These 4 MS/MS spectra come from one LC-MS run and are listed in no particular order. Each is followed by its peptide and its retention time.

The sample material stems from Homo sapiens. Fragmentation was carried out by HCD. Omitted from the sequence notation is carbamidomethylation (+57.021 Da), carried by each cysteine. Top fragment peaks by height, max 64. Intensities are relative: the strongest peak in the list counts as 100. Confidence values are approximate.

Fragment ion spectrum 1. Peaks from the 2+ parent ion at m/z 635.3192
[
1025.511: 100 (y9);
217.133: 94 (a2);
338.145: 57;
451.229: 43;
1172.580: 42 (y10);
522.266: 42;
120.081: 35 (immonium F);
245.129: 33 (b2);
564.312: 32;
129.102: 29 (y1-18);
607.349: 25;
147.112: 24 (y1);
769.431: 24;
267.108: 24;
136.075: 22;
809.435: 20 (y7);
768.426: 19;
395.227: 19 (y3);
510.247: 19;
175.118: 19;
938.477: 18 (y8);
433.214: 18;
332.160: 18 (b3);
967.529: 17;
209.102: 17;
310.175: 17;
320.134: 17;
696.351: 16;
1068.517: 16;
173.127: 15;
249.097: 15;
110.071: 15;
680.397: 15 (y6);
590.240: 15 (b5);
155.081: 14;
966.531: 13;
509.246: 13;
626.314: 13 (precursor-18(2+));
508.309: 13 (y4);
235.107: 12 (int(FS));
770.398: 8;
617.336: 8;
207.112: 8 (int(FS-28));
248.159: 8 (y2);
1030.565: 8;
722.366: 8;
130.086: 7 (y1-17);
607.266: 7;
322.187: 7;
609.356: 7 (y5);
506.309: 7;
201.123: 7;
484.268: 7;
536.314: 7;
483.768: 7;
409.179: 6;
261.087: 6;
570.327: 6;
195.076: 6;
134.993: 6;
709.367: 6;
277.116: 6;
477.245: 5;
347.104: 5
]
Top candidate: PFSEEATLFTK
Confidence: confident, 99%
Recorded at 44.5 min

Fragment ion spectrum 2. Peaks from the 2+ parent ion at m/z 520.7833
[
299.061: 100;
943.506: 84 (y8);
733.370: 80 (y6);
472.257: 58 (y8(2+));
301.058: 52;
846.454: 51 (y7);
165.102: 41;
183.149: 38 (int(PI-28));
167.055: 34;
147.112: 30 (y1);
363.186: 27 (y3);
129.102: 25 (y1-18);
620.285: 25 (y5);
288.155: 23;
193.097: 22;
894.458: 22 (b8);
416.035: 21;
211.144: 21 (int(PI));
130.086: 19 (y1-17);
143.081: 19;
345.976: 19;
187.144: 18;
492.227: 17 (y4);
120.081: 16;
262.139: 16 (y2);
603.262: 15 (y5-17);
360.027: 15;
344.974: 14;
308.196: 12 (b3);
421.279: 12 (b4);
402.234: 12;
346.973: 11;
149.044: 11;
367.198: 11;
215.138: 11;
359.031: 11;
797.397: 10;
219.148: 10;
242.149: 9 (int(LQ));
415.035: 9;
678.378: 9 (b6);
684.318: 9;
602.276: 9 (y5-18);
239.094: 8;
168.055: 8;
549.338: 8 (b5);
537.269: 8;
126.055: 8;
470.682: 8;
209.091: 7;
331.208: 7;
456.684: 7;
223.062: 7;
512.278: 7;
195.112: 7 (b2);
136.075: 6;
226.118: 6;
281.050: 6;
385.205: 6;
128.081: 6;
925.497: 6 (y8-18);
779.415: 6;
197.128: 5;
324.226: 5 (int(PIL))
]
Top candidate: PPILQETDK
Confidence: confident, 99%
Recorded at 40.2 min

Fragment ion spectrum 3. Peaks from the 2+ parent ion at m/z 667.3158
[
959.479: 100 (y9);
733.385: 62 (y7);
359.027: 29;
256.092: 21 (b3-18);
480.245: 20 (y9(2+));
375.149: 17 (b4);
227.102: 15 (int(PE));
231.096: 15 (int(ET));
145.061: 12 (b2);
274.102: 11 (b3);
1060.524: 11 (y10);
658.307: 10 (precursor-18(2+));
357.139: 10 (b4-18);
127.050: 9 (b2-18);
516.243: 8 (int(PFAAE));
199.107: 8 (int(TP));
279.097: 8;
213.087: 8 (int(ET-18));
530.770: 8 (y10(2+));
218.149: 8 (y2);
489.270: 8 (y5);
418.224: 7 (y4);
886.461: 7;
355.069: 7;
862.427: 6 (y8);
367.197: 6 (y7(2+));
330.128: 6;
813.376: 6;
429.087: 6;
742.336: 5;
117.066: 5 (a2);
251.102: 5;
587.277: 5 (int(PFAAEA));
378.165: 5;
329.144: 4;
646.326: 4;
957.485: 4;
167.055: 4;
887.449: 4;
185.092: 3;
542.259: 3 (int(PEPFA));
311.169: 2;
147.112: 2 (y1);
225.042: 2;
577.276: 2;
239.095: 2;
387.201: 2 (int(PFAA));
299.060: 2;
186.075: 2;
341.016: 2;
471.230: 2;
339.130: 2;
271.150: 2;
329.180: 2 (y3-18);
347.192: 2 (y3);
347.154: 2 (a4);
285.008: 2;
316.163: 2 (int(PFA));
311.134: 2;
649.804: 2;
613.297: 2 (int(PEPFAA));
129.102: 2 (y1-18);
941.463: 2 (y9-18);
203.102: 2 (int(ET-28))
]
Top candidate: GSETPEPFAAEAK
Confidence: confident, 99%
Recorded at 34.4 min

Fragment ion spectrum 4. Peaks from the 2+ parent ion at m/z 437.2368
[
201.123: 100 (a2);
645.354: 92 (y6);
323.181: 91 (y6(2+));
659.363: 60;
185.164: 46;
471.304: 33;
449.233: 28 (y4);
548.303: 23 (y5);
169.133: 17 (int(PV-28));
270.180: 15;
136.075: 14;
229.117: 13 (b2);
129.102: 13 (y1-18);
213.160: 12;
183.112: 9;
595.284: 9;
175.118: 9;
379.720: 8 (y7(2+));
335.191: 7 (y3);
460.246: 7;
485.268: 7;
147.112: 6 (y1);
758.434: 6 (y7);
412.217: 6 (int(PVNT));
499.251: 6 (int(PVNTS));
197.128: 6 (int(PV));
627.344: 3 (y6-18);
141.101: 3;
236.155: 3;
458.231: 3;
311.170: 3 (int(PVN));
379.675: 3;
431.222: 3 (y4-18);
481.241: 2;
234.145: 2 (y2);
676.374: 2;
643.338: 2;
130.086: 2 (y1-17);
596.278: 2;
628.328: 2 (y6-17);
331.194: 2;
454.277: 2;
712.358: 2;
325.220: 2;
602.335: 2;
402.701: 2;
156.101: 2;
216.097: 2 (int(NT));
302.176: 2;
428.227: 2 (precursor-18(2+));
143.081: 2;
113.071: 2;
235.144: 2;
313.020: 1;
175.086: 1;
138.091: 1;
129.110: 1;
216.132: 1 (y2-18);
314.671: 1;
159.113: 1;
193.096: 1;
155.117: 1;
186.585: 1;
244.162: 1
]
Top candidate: DLPVNTSK
Confidence: confident, 99%
Recorded at 26.1 min